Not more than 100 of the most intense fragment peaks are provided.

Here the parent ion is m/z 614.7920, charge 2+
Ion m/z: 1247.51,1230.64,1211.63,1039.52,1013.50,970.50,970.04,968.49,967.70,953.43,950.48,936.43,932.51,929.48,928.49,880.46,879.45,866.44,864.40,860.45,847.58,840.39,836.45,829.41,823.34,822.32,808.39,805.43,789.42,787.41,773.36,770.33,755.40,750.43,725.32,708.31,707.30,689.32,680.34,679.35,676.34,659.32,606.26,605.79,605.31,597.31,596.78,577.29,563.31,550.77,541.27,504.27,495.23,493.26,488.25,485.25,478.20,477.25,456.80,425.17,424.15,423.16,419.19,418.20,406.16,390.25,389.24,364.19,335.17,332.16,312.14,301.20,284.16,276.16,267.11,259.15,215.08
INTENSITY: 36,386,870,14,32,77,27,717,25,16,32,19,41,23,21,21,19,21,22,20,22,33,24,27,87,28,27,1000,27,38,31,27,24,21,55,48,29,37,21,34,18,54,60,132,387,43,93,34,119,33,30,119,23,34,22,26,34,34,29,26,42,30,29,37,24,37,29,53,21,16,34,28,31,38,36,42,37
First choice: EMYK(lac)TDLEK
Confidence: very likely
Other possibilities: n/a
Chemical formula: C53H85N11O20S | Matched intensity: 47% | Bond coverage: 6 of 8 | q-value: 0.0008 | Protein match: Annexin A2 (Anxa2, P07356) | Taxon: Mus musculus | Order not shown by the fragments: E1-M2, E8-K9
Peak annotations: 276.16 is y2 | 364.19 is int(YK(lac)) | 389.24 is y3 | 424.15 is b3 | 495.23 is int(MYK(lac)) | 504.27 is y4 | 541.27 is y8-18(2+) | 605.31 is y5 | 605.79 is prec-18(2+) | 606.26 is b4-18 | 707.30 is b5-18 | 725.32 is b5 | 787.41 is y6-18 | 805.43 is y6 | 822.32 is b6-18 | 950.48 is y7-18 | 953.43 is b7 | 968.49 is y7

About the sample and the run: Origin (species): Mus musculus. The sample: material: kidney. The proteins had been digested by trypsin. Instrument | timsTOF Pro. These are deconvoluted peaks, so an ion of higher charge, the precursor included, can appear at its 1+ m/z.